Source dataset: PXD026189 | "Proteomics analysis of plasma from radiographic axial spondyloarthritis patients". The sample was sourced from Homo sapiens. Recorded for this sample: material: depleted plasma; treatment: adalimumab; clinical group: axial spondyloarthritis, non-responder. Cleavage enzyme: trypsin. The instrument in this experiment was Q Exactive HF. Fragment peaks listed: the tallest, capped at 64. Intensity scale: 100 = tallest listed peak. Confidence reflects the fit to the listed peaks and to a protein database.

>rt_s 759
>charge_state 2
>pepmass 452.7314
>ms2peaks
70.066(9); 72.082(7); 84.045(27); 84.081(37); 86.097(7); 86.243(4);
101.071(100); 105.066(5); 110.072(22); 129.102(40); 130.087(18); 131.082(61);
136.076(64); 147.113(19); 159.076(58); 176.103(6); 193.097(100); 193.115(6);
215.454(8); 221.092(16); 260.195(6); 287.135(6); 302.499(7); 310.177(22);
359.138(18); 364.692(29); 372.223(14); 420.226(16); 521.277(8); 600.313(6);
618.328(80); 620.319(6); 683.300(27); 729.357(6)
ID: SAQPTC[Carbamidomethyl]IK
Conf.: 99%
Alternative assignments: n/a
Modifications: carbamidomethylation on C6; Molecular formula: C37H65N11O13S; Share of listed intensity explained: 64%; Backbone bonds with an ion: 6 of 7; Taxon: Homo sapiens; Specificity: one end was not made by the enzyme; Order taken from the database: S1-A2
Interpreted peaks: 70.066 = Imm-P, 84.045 = Imm-Q-NH3, 84.081 = Imm-K-NH3, 86.097 = Imm-L/I, 101.071 = Imm-Q, 129.102 = y1-H2O, 130.087 = y1-NH3, 131.082 = a2, 147.113 = y1, 159.076 = b2, 260.195 = y2, 287.135 = b3, 359.138 = internal PTC[Carbamidomethyl], 364.692 = y6-H2O++, 420.226 = y3, 521.277 = y4, 600.313 = y5-H2O, 618.328 = y5, 729.357 = y6-NH3